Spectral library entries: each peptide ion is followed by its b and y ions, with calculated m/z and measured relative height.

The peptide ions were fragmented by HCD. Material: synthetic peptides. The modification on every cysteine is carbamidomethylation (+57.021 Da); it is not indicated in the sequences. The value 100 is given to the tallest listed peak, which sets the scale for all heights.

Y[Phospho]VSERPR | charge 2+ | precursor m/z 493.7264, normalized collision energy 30
175.119 23 y1
272.172 40 y2
279.161 17 y4++
322.677 100 y5++
343.105 9 b2
372.212 26 y6++
428.273 21 y3
430.137 3 b3
644.347 13 y5
715.281 18 b5
812.334 3 b6

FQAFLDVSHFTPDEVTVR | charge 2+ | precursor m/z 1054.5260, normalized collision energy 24
175.119 19 y1
276.134 16 b2
347.171 27 b3
375.235 10 y3
474.303 15 y4
494.240 11 b4
603.346 41 y5
607.324 8 b5
693.854 5 y12++
722.351 19 b6
751.368 14 y13++
807.910 21 y14++
815.426 64 y7
821.419 15 b7
881.444 33 y15++
908.451 14 b8
916.473 67 y8
916.963 51 y16++
980.992 5 y17++
1045.510 100 b9
1063.542 59 y9
1192.579 41 b10
1200.601 49 y10
1287.633 75 y11
1293.626 32 b11
1386.701 25 y12
1501.728 28 y13
1505.706 18 b13
1614.812 15 y14
1634.749 7 b14
1733.817 4 b15
1761.881 3 y15
1832.918 7 y16
1933.933 8 b17

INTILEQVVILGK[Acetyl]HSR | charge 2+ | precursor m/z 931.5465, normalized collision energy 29
175.119 17 y1
228.134 27 b2
262.151 17 y2
329.182 66 b3
399.210 22 y3
442.266 34 b4
555.350 8 b5
626.337 74 y5
710.917 8 y12++
739.421 59 y6
812.451 9 b7
817.983 10 y14++
852.505 73 y7
875.005 10 y15++
911.520 21 b8
951.573 100 y8
1010.588 7 b9
1050.642 60 y9
1123.672 7 b10
1178.700 73 y10
1307.743 70 y11
1420.827 66 y12

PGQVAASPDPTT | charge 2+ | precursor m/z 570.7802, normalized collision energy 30
120.066 27 y1
221.113 16 y2
283.140 87 b3
318.166 100 y3
382.208 52 b4
433.193 9 y4
453.246 44 b5
524.283 67 b6
530.246 43 y5
611.315 37 b7
617.278 68 y6
823.394 71 b9
1021.495 5 b11

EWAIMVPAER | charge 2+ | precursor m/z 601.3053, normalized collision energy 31
175.119 8 y1
316.129 16 b2
375.199 1 y3
387.166 19 b3
472.251 61 y4
500.250 3 b4
571.320 41 y5
631.291 1 b5
702.360 100 y6
815.444 43 y7
886.482 62 y8